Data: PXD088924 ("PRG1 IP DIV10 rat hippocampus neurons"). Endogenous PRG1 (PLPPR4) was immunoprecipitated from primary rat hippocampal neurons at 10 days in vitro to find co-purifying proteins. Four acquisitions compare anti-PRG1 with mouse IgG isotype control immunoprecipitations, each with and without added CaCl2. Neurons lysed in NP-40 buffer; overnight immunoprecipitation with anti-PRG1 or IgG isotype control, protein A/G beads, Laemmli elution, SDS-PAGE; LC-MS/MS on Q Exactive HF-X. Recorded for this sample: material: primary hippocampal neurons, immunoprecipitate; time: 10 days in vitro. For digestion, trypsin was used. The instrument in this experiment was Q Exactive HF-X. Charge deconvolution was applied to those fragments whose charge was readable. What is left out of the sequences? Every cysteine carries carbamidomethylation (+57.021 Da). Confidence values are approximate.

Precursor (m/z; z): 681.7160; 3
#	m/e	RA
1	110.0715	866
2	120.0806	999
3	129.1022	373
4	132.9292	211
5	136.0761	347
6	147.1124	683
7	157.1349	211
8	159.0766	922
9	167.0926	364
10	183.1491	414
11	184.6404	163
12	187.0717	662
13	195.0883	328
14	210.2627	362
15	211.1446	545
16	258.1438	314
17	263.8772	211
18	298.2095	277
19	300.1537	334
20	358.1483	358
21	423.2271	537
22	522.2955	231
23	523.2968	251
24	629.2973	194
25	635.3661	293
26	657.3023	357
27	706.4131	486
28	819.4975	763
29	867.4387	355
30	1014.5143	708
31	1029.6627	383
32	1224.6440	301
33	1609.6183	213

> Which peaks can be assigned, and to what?
110.0715 -> immonium H; 120.0806 -> immonium F; 129.1022 -> y1-H2O; 136.0761 -> immonium Y; 147.1124 -> y1; 159.0766 -> a2; 167.0926 -> int GH-CO; 183.1491 -> int PL-CO; 187.0717 -> b2; 195.0883 -> int GH; 211.1446 -> int PL; 258.1438 -> y2-H2O; 300.1537 -> b3; 423.2271 -> y3; 522.2955 -> y4; 635.3661 -> y5; 657.3023 -> b6; 706.4131 -> y6; 819.4975 -> y7; 867.4387 -> b8; 1014.5143 -> b9; 1224.6440 -> b11

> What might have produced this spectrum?
1. DAIYGHPLFPLLALVFEK 99%

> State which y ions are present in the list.
y1, y3, y4, y5, y6 and y7.

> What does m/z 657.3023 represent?
The ion b6 accounts for m/z 657.3023: the first 6 residues (DAIYGH), charge 1+.

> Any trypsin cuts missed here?
Zero.